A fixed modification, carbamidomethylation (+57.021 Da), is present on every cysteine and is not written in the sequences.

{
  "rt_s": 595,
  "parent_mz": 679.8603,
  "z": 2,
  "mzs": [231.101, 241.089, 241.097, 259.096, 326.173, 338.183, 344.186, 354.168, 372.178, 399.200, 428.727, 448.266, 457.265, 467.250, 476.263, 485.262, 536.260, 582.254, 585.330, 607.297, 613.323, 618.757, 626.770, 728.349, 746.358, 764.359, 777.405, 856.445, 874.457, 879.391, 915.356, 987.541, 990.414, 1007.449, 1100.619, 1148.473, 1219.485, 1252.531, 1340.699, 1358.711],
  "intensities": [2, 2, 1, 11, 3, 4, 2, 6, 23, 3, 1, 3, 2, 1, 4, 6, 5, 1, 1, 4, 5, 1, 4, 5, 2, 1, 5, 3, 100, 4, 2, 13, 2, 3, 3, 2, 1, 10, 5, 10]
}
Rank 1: EEIIPVAAHHDK
How sure: firm, 99%
Error: +5.2 ppm
Explained intensity: 78%
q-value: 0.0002
Precursor neutral mass: 1357.706 Da
Explained peaks:
y(3) 399.200
y(4) 536.260
y(5) 607.297
y(7) 777.405
y(8) 874.457
y(9) 987.541
y(10) 1100.619
b(2) 259.096
b(3) 372.178
b(4) 485.262
y(8)-H2O 856.445
y(8)-H2O^2 428.727
b(3)-H2O 354.168
b(4)-H2O 467.250
a(2) 231.101
a(3) 344.186
a(4) 457.265
p 1358.711
int. PVAAH 476.263
int. PVAAHH 613.323

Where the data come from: Protein cleavage by trypsin. The measurements were made on timsTOF Pro.